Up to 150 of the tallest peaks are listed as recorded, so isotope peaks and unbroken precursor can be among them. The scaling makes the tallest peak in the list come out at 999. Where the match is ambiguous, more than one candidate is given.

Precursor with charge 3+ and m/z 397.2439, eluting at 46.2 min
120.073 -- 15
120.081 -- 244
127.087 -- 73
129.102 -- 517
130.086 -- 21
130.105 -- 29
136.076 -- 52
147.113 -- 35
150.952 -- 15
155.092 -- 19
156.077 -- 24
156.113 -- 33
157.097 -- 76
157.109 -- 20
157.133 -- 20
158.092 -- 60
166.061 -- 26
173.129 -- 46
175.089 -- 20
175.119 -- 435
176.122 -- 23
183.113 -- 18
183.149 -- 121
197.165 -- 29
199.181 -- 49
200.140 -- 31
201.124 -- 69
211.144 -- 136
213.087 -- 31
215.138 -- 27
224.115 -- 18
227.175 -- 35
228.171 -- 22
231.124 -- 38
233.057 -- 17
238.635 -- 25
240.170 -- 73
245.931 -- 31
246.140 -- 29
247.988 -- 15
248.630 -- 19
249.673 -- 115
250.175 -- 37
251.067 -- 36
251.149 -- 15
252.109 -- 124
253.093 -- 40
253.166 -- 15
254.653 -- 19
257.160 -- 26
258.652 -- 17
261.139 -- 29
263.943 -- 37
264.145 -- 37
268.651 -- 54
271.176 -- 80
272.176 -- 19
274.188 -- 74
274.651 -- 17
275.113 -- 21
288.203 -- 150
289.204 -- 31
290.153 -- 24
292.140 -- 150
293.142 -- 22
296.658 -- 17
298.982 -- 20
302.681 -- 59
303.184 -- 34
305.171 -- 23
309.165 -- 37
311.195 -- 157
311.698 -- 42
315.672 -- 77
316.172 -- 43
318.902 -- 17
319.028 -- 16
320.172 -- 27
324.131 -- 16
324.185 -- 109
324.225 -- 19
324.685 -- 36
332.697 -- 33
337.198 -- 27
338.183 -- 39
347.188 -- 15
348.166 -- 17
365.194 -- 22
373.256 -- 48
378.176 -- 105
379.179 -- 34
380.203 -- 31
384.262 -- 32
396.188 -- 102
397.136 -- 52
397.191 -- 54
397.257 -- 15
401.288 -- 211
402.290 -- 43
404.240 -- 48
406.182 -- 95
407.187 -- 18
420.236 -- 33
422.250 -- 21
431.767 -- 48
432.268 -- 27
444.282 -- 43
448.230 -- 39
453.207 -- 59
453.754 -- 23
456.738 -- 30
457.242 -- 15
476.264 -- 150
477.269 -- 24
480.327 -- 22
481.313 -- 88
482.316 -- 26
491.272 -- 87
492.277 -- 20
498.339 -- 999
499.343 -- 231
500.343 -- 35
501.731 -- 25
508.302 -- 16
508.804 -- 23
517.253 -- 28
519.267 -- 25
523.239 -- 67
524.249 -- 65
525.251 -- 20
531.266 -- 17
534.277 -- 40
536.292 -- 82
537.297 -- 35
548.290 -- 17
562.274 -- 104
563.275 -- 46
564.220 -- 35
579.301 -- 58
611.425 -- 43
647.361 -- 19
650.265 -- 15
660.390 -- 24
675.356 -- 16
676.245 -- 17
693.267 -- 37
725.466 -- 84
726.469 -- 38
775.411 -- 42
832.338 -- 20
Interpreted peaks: 175.119 y1, 288.203 y2, 401.288 y3, 498.339 y4, 249.673 y4++, 611.425 y5, 725.466 y6, 431.767 y7++, 157.097 b2, 579.301 b5, 290.153 b5++, 508.302 b9++, 157.109 y1-H2O, 158.092 y1-NH3, 271.176 y2-NH3, 384.262 y3-NH3, 480.327 y4-H2O, 481.313 y4-NH3, 508.804 y8-NH3++, 448.230 b4-NH3, 562.274 b5-NH3, 675.356 b6-NH3, 338.183 b6-NH3++, 129.102 a2, 183.149 internal-IP-CO, 199.181 internal-LL-CO, 211.144 internal-IP, 224.115 internal-HN-CO, 227.175 internal-LL, 252.109 internal-HN, 309.165 internal-K(carb)H, 365.194 internal-HNI, 536.292 internal-K(carb)HNI, 130.105 a2 iso1, 176.122 y1 iso1, 250.175 y4++ iso1, 272.176 y2-NH3 iso1, 289.204 y2 iso1, 402.290 y3 iso1, 432.268 y7++ iso1, 482.316 y4-NH3 iso1, 499.343 y4 iso1, 500.343 y4 iso2, 537.297 internal-K(carb)HNI iso1, 563.275 b5-NH3 iso1, 726.469 y6 iso1
Candidate peptides:
  GVK(carb)HNIPLLR | 0.85
  none of these | 0.15
Formula: C53H92N18O13
Calculated monoisotopic mass: 1188.7091 Da
Mass error: +0.6 ppm
Matched intensity: 52%
Backbone bonds with an ion: 8 of 9
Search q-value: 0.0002
Organism: Salpingoeca rosetta
Neutral mass: 1188.710 Da

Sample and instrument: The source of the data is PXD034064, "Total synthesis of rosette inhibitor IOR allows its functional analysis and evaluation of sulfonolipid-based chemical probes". The study examines the function and protein binding partners of the bacterial sulfonolipid IOR-1A, an inhibitor of rosette formation in the choanoflagellate Salpingoeca rosetta. Synthetic photoaffinity IOR probes were applied to live cells or lysates of S. rosetta and of the bacteria Algoriphagus machipongonensis and Echinicola pacifica. After UV crosslinking, probe-bound proteins were enriched and identified by chemical proteomics. Protease for the digest: trypsin.